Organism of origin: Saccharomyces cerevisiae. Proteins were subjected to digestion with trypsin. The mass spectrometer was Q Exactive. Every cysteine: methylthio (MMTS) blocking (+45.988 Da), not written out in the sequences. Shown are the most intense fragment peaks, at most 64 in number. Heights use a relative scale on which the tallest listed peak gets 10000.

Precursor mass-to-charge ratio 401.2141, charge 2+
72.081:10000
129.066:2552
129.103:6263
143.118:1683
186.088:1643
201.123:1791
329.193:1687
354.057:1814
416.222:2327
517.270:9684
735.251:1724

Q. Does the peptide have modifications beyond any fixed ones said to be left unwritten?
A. Nope.

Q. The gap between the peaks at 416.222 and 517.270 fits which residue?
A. The step is 101.048; threonine (T) has residue mass 101.048 and matches it.

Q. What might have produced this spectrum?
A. {"GAGVTSPGR": 0.99}

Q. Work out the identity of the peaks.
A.
immonium V: 72.081
b2: 129.066
b3: 186.088
internal VT: 201.123
y3: 329.193
y4: 416.222
y5: 517.270